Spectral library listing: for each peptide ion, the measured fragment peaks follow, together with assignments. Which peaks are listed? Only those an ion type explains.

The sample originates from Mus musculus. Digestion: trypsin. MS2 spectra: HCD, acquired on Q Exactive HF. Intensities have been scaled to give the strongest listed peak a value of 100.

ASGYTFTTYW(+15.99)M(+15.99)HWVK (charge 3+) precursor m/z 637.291
136.08 100 imm Y
141.07 5 b2-H2O+
147.11 17 y1+
159.08 13 b2+
159.09 7 imm W
198.09 12 b3-H2O+
246.18 6 y2+
304.13 6 GYT-H2O internal
322.14 5 GYT internal
432.26 8 y3+
569.33 7 y4+
591.77 4 y8++
642.30 7 y9++
716.35 9 y5+
766.35 5 y11++
918.44 7 y6+
1081.48 8 y7+
1118.54 6 y8-CH4SO+
1182.54 8 y8+
1283.60 8 y9+
P(correct): 0.90

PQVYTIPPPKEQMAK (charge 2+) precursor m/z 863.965
129.10 2 y1-H2O+
136.08 2 imm Y
147.11 1 y1+
198.12 4 a2+
226.12 37 b2+
297.19 2 a3+
325.19 29 b3+
420.26 2 PPPK internal
460.26 4 a4+
477.26 2 y4+
488.25 10 b4+
549.31 2 PPPKE internal
561.30 2 y10-NH3++
571.29 18 b5-H2O+
589.30 9 b5+
606.29 2 y5+
674.39 3 a6+
677.36 2 PPPKEQ internal
684.37 14 b6-H2O+
702.38 5 b6+
782.39 1 b14-NH3++
831.45 7 y7+
928.50 13 y8+
1007.53 3 y9-H2O+
1008.52 3 y9-NH3+
1025.55 100 y9+
1138.63 7 y10+
1239.68 6 y11+
1402.74 7 y12+
1501.80 4 y13+
P(correct): 0.99

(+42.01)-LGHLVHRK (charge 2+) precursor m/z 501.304
72.08 11 imm V
84.08 29 imm K-NH3
86.10 36 imm L/I
110.07 43 imm H
128.11 9 a1+
129.10 100 y1-H2O+
130.09 17 y1-NH3+
147.11 24 y1+
185.13 5 a2+
195.09 6 GH internal
195.11 28 b2-H2O+
251.15 5 HL internal
303.21 5 y2+
308.17 9 GHL internal
322.19 5 a3+
332.17 23 b3-H2O+
350.18 23 b3+
395.25 14 y6++
423.76 9 y7++
428.25 19 b7++
440.27 17 y3+
463.27 7 b4+
492.30 76 precursor-H2O++
539.34 31 y4+
652.43 29 y5+
789.49 22 y6+
846.50 7 y7+
P(correct): 0.85